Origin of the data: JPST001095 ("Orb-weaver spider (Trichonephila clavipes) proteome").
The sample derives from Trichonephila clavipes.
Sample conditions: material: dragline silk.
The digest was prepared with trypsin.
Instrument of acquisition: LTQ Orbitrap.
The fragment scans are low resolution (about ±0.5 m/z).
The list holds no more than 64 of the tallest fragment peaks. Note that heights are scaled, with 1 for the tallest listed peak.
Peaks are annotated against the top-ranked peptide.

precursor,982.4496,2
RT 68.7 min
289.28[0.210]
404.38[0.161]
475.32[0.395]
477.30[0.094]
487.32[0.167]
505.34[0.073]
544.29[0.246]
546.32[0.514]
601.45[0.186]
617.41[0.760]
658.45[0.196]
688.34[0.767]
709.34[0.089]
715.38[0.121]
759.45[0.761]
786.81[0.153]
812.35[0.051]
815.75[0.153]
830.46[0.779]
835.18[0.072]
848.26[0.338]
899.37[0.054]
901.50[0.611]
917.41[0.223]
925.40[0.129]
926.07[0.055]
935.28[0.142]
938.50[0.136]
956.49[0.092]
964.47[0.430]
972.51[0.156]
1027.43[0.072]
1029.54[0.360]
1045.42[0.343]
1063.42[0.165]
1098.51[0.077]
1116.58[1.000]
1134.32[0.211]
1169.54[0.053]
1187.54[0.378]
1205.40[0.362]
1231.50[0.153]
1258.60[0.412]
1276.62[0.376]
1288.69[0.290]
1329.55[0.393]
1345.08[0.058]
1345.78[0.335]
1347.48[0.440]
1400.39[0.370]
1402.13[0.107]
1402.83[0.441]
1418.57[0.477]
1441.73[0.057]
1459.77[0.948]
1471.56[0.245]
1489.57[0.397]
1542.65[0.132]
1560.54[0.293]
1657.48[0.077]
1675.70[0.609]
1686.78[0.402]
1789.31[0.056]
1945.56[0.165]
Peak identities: y(3) 289.28 | y(4) 404.38 | y(5) 475.32 | a(6) 477.30 | b(6)-18 487.32 | b(6) 505.34 | b(7)-18 544.29 | y(6) 546.32 | b(8)-18 601.45 | y(7) 617.41 | b(9)-18 658.45 | y(8) 688.34 | b(10)-18 715.38 | y(9) 759.45 | y(20)(2+) 786.81 | y(10)-18 812.35 | y(21)(2+) 815.75 | y(10) 830.46 | y(22)-18(2+) 835.18 | b(11) 848.26 | y(11) 901.50 | b(12)-18 917.41 | y(23)(2+) 925.40 | b(12) 935.28 | y(12) 972.51 | y(13) 1029.54 | b(14)-18 1045.42 | b(14) 1063.42 | y(14)-18 1098.51 | y(14) 1116.58 | b(16)-18 1187.54 | y(15) 1231.50 | b(17)-18 1258.60 | b(17) 1276.62 | y(16) 1288.69 | b(18)-18 1329.55 | y(17) 1345.78 | y(18) 1402.83 | b(19) 1418.57 | y(19)-18 1441.73 | y(19) 1459.77 | b(20)-18 1471.56 | b(20) 1489.57 | b(21)-18 1542.65 | b(22) 1675.70 | y(22) 1686.78
Best match: GGYGGLGGGGDSGAAAAAAAADGGR - 99%
Formula: C78H122N28O32
Calculated mass: 1962.8780 Da
Precursor error: +3.4 ppm
Cleavages seen: 21 of 24
From protein: Major ampullate spidroin 3B variant 3 (MaSp3B3, A0A8X6WIM3)
Observed mass: 1962.885 Da
Order not shown by the fragments: G23-R25